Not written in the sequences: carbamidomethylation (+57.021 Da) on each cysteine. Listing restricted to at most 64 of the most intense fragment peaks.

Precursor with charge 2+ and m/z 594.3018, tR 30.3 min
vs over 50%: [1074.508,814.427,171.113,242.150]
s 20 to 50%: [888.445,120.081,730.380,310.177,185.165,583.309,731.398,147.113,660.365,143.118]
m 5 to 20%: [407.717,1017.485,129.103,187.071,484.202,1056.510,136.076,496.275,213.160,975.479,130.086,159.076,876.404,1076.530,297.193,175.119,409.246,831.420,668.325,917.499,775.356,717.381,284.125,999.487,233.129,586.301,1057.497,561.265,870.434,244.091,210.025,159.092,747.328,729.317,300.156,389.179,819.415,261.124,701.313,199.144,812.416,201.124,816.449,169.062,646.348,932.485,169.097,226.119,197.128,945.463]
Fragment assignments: 120.081 [imm F], 129.103 [y1-H2O], 130.086 [y1-NH3], 136.076 [imm Y], 143.118 [a2], 147.113 [y1], 159.076 [int GT], 169.062 [int GE-H2O], 171.113 [b2], 187.071 [int GE], 244.091 [int GEG], 300.156 [b3], 310.177 [y2], 409.246 [y3], 496.275 [y4], 583.309 [y5], 730.380 [y6], 831.420 [y7], 870.434 [y8-H2O], 888.445 [y8], 999.487 [y9-H2O], 1017.485 [y9], 1056.510 [y10-H2O], 1074.508 [y10]
Match: IGEGTFSSVYK (very strong)
PTMs: none; Chemical formula: C54H82N12O18; Calculated mass: 1186.5870 Da; Mass error: +1.7 ppm; Intensity explained: 53%; Source protein: Cell division control protein 7 (CDC7, P06243); Residues: 39-49; Precursor neutral mass: 1186.589 Da; Stretches of unproven order: none

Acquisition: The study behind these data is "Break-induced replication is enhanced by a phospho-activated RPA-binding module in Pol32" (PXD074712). The study's record names Escherichia coli and Saccharomyces cerevisiae. Sample conditions: material: recombinant Trx-Pol32 RBM (aa 248-264) fusion protein expressed in E. coli; treatment: in vitro kinase reaction with TAP-tagged Cdc7. For digestion, trypsin was used. The fragmentation method was HCD, and the measurements were made on Orbitrap Exploris 480.